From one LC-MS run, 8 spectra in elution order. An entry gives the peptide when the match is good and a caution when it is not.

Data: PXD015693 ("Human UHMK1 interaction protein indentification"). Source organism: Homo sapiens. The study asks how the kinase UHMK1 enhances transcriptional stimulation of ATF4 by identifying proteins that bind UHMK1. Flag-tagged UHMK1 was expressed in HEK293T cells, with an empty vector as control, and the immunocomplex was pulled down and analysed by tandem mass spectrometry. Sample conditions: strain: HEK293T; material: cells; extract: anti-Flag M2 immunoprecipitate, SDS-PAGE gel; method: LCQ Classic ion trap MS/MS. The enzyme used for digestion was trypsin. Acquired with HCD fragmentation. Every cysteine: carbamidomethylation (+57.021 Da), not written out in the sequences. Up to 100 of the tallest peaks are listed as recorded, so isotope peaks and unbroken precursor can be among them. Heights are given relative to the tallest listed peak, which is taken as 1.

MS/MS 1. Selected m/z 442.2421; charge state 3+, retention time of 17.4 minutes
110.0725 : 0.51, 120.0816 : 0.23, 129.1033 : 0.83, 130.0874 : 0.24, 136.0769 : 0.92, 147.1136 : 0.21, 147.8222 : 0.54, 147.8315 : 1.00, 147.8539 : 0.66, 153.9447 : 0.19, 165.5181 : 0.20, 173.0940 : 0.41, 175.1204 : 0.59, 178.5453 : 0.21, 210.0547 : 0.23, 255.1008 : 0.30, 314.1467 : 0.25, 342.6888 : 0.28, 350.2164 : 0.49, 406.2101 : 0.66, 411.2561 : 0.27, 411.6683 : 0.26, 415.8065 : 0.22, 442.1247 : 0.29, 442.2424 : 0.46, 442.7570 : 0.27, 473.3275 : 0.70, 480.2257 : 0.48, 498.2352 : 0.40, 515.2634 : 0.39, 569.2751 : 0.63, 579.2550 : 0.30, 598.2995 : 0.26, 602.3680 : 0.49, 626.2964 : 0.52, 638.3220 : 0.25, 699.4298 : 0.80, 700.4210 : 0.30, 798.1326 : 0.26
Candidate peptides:
  (fo)-ERPSQPEGLRK (85%)
Species: Homo sapiens
Neutral mass: 1323.704 Da
Residues the ladder does not order: E1-R2, P3-S4, G8-R10
Marked peaks: y1-H2O 129.1033, y1-NH3 130.0874, y1 147.1136, b2 314.1467, y6²⁺ 350.2164, parent³⁺ 442.2424, y4 473.3275, b4-H2O 480.2257, b4 498.2352, a5 598.2995, y5 602.3680, b5 626.2964, y6 699.4298

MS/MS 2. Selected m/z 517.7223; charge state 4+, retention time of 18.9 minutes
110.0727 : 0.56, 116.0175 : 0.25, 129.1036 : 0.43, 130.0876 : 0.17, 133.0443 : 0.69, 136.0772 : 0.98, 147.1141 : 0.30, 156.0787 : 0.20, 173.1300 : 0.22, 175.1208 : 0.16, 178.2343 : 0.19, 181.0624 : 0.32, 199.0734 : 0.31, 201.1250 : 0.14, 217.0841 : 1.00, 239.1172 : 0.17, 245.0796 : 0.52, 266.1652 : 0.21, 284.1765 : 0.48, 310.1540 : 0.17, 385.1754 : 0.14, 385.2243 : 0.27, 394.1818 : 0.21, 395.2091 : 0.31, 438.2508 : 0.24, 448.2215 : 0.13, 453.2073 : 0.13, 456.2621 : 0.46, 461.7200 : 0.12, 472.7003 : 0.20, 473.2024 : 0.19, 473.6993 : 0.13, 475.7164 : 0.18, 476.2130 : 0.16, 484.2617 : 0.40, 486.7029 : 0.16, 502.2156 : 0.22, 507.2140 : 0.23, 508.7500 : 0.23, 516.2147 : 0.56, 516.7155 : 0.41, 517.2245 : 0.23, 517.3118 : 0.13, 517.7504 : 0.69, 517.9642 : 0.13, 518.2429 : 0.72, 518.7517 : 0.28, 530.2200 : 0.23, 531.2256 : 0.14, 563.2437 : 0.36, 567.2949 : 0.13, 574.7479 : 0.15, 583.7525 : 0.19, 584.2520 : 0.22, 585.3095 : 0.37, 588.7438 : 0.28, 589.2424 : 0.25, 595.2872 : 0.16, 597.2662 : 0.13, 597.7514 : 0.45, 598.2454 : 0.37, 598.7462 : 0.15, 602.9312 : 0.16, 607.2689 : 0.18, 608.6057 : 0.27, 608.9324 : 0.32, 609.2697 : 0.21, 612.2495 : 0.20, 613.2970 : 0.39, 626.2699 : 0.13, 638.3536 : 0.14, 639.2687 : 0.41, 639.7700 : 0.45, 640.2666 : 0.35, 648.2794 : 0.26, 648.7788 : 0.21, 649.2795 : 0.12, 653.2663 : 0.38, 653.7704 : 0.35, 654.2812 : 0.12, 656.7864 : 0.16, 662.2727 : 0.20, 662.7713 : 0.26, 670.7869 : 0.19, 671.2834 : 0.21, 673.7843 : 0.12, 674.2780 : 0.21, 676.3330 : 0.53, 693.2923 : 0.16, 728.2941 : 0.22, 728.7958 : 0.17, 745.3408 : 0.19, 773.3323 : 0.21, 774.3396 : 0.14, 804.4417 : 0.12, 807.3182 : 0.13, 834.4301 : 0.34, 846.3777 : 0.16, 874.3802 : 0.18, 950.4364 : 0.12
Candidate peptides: unidentified
Neutral mass: 2066.860 Da

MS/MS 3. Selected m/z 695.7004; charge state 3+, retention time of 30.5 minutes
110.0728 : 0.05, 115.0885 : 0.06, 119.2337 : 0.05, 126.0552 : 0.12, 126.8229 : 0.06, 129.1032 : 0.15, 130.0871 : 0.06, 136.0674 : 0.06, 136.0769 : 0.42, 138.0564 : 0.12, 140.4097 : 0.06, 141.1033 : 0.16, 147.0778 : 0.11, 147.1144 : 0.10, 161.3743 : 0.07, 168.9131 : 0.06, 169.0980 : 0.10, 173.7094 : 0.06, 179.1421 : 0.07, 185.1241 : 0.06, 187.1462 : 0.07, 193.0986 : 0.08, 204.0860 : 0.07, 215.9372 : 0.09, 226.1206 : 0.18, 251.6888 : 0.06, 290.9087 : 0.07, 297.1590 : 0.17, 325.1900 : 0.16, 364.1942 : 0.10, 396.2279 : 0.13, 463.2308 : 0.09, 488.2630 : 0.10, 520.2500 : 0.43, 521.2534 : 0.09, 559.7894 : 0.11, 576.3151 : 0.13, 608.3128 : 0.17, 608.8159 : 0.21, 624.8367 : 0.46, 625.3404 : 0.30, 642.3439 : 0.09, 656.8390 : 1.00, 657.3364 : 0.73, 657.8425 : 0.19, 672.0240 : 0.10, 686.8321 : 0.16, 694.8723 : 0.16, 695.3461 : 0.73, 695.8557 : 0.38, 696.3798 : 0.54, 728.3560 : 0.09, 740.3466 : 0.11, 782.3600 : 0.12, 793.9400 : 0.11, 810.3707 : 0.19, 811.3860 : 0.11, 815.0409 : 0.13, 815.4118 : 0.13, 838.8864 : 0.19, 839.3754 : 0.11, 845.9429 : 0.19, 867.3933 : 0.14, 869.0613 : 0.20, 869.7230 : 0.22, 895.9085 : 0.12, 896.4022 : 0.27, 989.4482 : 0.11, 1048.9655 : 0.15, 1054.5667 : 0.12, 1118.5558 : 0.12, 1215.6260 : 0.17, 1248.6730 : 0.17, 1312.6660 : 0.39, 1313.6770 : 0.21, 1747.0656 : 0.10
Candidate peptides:
  APQVYTIPPPK(fo)EQM(ox)AKDK (20%)
  APQVYTIPPPKEQM(ox)AK(fo)DK (15%)
The site of the modification is ambiguous.
Neutral mass: 2084.079 Da
Marked peaks, taking the likeliest candidate: y1-H2O 129.1032, y1-NH3 130.0871, imm. Y 136.0769, a2 141.1033, y1 147.1144, b2 169.0980, b3 297.1590, PQV internal 325.1900, b4 396.2279, y9²⁺ 559.7894, y5 608.3128, y11-CH4SO²⁺ 624.8367, y11-CH4SO²⁺ M+1 625.3404, y11²⁺ 656.8390, y11²⁺ M+1 657.3364, y11²⁺ M+2 657.8425, y17³⁺ 672.0240, y9-CH4SO 1054.5667, y9 1118.5558, y10 1215.6260, y11-CH4SO 1248.6730, y11 1312.6660, y11 M+1 1313.6770

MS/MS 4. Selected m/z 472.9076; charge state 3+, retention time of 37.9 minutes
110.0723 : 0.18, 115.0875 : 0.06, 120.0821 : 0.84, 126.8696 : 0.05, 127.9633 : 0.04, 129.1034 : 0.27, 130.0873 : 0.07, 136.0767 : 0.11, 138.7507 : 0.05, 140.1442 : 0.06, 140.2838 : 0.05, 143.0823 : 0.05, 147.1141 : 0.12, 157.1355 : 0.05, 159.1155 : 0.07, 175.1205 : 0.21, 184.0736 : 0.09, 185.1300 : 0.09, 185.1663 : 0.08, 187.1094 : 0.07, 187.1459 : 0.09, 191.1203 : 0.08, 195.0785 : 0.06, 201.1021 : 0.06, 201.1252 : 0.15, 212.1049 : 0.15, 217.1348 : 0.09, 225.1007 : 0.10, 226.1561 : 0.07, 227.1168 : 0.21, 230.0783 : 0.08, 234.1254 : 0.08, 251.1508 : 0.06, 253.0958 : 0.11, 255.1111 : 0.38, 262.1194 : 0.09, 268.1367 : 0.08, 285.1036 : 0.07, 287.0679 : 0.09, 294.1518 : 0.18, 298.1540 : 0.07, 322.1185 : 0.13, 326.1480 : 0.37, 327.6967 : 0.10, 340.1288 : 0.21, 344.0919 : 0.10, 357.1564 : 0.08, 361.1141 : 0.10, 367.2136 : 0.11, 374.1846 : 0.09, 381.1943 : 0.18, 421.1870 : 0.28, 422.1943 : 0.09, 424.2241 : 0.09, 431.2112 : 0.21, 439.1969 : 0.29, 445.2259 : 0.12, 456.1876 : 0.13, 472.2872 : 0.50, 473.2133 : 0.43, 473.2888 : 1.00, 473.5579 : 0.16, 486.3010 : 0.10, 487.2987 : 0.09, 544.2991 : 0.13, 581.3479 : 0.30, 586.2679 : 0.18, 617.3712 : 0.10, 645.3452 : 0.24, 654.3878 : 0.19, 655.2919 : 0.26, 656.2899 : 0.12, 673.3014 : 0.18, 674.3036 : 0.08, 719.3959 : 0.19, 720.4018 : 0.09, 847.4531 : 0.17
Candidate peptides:
  (fo)-SHSVFSVTIHM(ox)K (70%)
  S(fo)HSVFSVTIHM(ox)K (15%)
The site of the modification is ambiguous.
Species: Homo sapiens
Neutral mass: 1415.701 Da
Marked peaks, taking the likeliest candidate: imm. H 110.0723, imm. F 120.0821, y1-H2O 129.1034, y1-NH3 130.0873, y1 147.1141, a2 225.1007, b2 253.0958, y2 294.1518, b3-H2O 322.1185, b3 340.1288, y3-CH4SO 367.2136, b4-H2O 421.1870, b4-H2O M+1 422.1943, y3 431.2112, b4 439.1969, y4 544.2991, y5-CH4SO 581.3479, b5 586.2679, y5 645.3452, b6-H2O 655.2919, b6-H2O M+1 656.2899, b6 673.3014, b6 M+1 674.3036

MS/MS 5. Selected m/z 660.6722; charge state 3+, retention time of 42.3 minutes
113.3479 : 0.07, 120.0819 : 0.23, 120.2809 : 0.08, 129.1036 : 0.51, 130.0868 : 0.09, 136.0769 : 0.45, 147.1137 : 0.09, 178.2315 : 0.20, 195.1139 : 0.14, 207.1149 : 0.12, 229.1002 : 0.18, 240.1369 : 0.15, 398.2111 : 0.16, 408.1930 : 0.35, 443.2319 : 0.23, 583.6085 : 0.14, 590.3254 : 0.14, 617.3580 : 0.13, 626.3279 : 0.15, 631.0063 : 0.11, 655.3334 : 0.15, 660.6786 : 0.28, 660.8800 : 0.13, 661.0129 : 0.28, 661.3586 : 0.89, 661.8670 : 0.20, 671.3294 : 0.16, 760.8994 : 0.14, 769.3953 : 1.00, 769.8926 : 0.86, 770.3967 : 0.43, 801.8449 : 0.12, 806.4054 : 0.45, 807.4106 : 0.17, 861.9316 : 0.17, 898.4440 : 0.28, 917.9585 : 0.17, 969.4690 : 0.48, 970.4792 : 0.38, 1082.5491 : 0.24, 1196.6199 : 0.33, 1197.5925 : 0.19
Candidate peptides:
  (fo)-KTGQPMINLYTDRETGK (45%)
  KT(fo)GQPMINLYTDRETGK (40%)
The site of the modification is ambiguous.
Species: Homo sapiens
Neutral mass: 1978.995 Da
Marked peaks, taking the likeliest candidate: a1 129.1036, y1-NH3 130.0868, imm. Y 136.0769, y1 147.1137, PM internal 229.1002, b2-H2O 240.1369, b4 443.2319, y5 590.3254, y11²⁺ 655.3334, b6 671.3294, y13²⁺ 769.3953, y13²⁺ M+1 769.8926, y13²⁺ M+2 770.3967, y7 806.4054, y7 M+1 807.4106, y15²⁺ 861.9316, b8 898.4440, y8 969.4690, y8 M+1 970.4792, y9 1082.5491, y10 1196.6199

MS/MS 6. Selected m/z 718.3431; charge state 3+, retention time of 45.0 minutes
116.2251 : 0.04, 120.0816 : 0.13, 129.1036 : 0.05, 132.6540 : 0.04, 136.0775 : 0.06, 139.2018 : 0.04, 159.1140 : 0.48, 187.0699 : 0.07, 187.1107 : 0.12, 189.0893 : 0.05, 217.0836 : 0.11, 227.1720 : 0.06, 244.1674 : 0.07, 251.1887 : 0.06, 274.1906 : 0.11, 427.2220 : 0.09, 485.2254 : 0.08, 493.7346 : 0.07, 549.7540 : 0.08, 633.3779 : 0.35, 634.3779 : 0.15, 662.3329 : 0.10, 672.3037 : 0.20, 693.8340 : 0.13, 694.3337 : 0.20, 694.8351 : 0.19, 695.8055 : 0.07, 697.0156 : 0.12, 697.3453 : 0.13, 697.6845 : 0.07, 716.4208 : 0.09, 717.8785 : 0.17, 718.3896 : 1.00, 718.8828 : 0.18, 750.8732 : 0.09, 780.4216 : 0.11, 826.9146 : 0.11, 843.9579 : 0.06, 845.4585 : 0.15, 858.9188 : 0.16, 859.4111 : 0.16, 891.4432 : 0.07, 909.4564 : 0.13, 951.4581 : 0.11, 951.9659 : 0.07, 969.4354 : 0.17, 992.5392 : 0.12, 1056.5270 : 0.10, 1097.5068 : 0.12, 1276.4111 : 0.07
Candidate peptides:
  EK(fo)DRDPEAQFEM(ox)PYVVR (20%)
  (fo)-EKDRDPEAQFEM(ox)PYVVR (15%)
The site of the modification is ambiguous.
Neutral mass: 2152.007 Da
Marked peaks, taking the likeliest candidate: imm. F 120.0816, imm. Y 136.0775, y2 274.1906, b8²⁺ 485.2254, y5 633.3779, y5 M+1 634.3779, b5 672.3037, parent-CH4SO³⁺ 697.0156, parent-CH4SO³⁺ M+1 697.3453, parent-CH4SO³⁺ M+2 697.6845, y6-CH4SO 716.4208, y6 780.4216, y7-CH4SO 845.4585, y7-H2O 891.4432, y7 909.4564, b8 969.4354, y8 1056.5270, b9 1097.5068

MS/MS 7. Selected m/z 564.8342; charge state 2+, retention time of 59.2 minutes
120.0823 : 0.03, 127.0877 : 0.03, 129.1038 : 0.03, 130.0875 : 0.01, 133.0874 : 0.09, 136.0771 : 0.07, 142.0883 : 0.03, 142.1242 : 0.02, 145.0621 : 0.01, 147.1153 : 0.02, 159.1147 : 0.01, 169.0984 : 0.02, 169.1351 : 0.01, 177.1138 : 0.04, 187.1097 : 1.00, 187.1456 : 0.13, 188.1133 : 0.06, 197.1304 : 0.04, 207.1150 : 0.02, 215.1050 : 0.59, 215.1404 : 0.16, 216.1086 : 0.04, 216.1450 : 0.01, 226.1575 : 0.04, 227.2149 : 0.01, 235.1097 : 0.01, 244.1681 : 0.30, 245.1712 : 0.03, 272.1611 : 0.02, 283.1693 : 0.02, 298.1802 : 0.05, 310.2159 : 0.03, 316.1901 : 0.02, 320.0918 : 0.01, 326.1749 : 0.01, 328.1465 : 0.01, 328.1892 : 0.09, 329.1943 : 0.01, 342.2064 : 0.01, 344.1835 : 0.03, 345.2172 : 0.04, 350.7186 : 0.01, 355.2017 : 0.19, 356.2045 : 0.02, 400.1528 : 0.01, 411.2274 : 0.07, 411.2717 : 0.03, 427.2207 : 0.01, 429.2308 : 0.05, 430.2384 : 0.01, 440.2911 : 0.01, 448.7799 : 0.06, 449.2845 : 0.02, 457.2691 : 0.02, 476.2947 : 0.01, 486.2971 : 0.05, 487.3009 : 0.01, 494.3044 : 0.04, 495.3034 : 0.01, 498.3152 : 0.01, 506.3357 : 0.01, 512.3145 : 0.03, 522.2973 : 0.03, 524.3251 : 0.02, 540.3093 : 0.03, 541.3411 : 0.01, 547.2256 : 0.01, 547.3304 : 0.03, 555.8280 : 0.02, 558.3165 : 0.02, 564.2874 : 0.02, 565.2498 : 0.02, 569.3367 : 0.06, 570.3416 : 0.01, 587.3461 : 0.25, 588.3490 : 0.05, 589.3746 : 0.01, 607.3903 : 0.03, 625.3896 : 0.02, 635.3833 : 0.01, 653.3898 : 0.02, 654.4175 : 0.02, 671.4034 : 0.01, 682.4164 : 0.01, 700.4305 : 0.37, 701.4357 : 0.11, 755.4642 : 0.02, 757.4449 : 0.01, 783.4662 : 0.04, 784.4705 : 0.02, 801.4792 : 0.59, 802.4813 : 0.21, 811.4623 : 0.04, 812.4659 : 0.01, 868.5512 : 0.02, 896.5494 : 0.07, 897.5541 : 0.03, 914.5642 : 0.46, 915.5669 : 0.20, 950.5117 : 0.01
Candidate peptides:
  DVLTIT(fo)LTPK (40%)
  DVLTITLT(fo)PK (40%)
The site of the modification is ambiguous.
Neutral mass: 1127.654 Da
Marked peaks, taking the likeliest candidate: y1-H2O 129.1038, y1-NH3 130.0875, y1 147.1153, a2 187.1097, LT-CO internal 187.1456, a2 M+1 188.1133, LT-H2O internal 197.1304, b2 215.1050, LT internal 215.1404, b2 M+1 216.1086, LT internal M+1 216.1450, y2-H2O 226.1575, y2 244.1681, y2 M+1 245.1712, TIT(fo)-H2O internal 326.1749, b3 328.1892, b3 M+1 329.1943, y6-NH3²⁺ 342.2064, TIT(fo) internal 344.1835, y3 345.2172, y6²⁺ 350.7186, b4-H2O 411.2274, y4-H2O 440.2911, y8-H2O²⁺ 448.7799, y8-H2O²⁺ M+1 449.2845, LTIT(fo) internal 457.2691, y9-H2O²⁺ 498.3152, parent-H2O²⁺ 555.8280, y5-H2O 569.3367, y5-H2O M+1 570.3416, y5 587.3461, y5 M+1 588.3490, y6-H2O 682.4164, y6 700.4305, y6 M+1 701.4357, y7-H2O 783.4662, y7-H2O M+1 784.4705, y7 801.4792, y7 M+1 802.4813, y8-H2O 896.5494, y8-H2O M+1 897.5541, y8 914.5642, y8 M+1 915.5669

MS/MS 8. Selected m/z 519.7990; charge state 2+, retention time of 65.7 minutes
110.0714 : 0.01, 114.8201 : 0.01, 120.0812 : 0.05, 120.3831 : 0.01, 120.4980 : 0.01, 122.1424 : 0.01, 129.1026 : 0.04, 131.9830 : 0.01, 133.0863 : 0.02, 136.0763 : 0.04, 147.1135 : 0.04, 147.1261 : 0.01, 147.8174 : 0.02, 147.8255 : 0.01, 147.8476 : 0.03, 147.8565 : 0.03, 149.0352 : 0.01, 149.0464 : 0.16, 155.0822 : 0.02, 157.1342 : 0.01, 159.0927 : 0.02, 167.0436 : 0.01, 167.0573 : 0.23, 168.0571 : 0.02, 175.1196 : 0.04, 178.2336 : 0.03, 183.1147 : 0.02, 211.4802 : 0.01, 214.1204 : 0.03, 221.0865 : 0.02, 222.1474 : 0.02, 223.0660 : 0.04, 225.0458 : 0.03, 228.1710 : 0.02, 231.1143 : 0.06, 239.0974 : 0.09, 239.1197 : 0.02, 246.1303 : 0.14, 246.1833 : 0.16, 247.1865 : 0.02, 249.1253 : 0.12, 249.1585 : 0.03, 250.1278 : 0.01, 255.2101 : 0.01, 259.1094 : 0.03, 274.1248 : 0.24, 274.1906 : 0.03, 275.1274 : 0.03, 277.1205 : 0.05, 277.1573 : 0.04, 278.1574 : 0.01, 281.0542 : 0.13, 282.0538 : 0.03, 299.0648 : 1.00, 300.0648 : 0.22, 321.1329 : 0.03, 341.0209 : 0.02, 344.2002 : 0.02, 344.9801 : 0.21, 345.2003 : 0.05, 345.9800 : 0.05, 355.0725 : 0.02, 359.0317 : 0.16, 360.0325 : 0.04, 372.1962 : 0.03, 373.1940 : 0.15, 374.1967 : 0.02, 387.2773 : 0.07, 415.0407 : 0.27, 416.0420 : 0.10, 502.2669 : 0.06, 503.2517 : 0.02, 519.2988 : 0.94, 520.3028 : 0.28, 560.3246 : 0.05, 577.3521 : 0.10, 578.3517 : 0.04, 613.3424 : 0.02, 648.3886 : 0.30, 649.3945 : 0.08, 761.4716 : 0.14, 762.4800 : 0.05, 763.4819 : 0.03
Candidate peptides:
  EFKPYVVR picked at isotope +1 (30%)
Neutral mass: 1037.583 Da (M+1 peak)
Marked peaks: imm. F 120.0812, imm. Y 136.0763, y1 175.1196, a2 249.1253, a2 M+1 250.1278, b2-H2O 259.1094, y2 274.1906, b2 277.1205, b4 502.2669, parent²⁺ 519.2988, y6 761.4716, y6 M+1 762.4800, y6 M+2 763.4819